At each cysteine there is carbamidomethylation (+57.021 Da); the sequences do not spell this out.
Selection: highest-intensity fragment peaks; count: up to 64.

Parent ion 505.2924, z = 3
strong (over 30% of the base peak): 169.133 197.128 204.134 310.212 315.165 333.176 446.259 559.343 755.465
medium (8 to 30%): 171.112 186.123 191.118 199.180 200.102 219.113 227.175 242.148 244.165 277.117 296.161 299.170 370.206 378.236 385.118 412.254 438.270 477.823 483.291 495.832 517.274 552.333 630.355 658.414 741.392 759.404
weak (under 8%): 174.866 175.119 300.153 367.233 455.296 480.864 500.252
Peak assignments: y(2) (204.134), y(3) (333.176), y(4) (446.259), y(5) (559.343), y(6) (658.414), y(7) (755.465), y(7)++ (378.236), b(2) (171.112), b(4) (412.254), b(5) (483.291), b(6) (630.355), b(7) (759.404), y(2)-H2O (186.123), y(3)-H2O (315.165), b(7)-H2O (741.392), a(5) (455.296), internal PV-CO (169.133), internal AF-CO (191.118), internal PV (197.128), internal LI-CO (199.180), internal QA (200.102), internal AF (219.113), internal LI (227.175), internal IQ (242.148), internal FE (277.117), internal GIQ (299.170), internal IEG (300.153), internal PVL (310.212), internal GIQA (370.206)
Top hit: LGIQAFEPVLIEGK
Est. probability: 0.99
Calculated monoisotopic mass: 1512.8552 Da
Explained intensity: 86%
Bonds covered: 10 of 13
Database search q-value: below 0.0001
From protein: DNA-directed RNA polymerase subunit beta' (rpoC, Q9HWC9)

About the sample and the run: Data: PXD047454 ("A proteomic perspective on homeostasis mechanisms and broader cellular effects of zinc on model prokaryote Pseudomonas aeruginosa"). Source species: Pseudomonas aeruginosa PAO1. Proteomic study of how zinc availability affects Pseudomonas aeruginosa, comparing cultures grown in M9 minimal medium with or without 14.2 µM added Zn2+. Strain MPAO1 and a cntM knockout unable to make the zinc-complexing metabolite pseudopaline were used, with biological triplicates analysed by both DDA and DIA. Sample details: material: cells; medium: M9 minimal medium; time: 16 h (mid-log phase). The sample was digested using trypsin. The measurements were made on Q Exactive.